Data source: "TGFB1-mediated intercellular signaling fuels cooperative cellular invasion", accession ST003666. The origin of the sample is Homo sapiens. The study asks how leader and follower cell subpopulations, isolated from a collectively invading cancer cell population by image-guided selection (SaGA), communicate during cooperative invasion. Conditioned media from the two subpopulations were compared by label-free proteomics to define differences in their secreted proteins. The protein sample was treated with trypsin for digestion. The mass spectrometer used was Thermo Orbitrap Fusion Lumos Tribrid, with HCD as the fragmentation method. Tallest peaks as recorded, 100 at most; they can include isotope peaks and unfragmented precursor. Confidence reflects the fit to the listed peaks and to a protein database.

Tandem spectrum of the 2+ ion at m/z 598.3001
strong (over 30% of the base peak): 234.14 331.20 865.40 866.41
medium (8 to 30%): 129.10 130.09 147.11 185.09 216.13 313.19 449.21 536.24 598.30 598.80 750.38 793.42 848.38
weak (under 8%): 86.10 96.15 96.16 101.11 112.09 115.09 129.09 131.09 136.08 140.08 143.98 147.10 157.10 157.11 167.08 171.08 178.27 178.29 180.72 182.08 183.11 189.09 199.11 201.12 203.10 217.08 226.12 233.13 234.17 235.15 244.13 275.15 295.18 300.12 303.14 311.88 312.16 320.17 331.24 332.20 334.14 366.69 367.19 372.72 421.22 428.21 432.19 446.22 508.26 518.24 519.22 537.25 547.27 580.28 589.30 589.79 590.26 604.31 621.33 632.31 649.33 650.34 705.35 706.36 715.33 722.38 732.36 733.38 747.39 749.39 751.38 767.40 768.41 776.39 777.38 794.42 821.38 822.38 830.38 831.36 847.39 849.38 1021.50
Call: RYESLTDPSK, probability 99%
Mods: none
Molecular formula: C51H82N14O19
Precursor error: -2.0 ppm
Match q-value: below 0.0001
Measured neutral mass: 1194.586 Da
Termini: one end was not made by the enzyme
Labelled peaks: {"86.10": "L/I immonium", "101.11": "K immonium", "112.09": "R-NH3 immonium", "129.10": "y1-H2O", "130.09": "y1-NH3", "131.09": "y1-NH3 isotope", "136.08": "Y immonium", "147.11": "y1", "157.10": "int(PS-CO)", "167.08": "int(PS-H2O)", "183.11": "int(SL-H2O)", "185.09": "int(PS)", "189.09": "int(ES-CO)", "201.12": "int(SL)", "216.13": "y2-H2O", "217.08": "int(ES)", "234.14": "y2", "235.15": "y2 isotope", "300.12": "int(DPS)", "303.14": "b2-NH3", "313.19": "y3-H2O", "320.17": "b2", "331.20": "y3", "332.20": "y3 isotope", "366.69": "b6-H2O^2+", "367.19": "b6-H2O^2+ isotope", "421.22": "a3", "428.21": "y4-H2O", "432.19": "b3-NH3", "446.22": "y4", "449.21": "b3", "518.24": "b4-H2O", "519.22": "b4-NH3", "536.24": "b4", "547.27": "y5", "589.30": "prec-H2O^2+", "589.79": "prec-NH3^2+", "598.30": "prec^2+", "598.80": "prec^2+ isotope", "621.33": "a5", "632.31": "b5-NH3", "649.33": "b5", "722.38": "a6", "732.36": "b6-H2O", "747.39": "y7", "750.38": "b6", "751.38": "b6 isotope", "847.39": "b7-H2O", "848.38": "b7-NH3", "849.38": "b7-NH3 isotope", "865.40": "b7", "866.41": "b7 isotope"}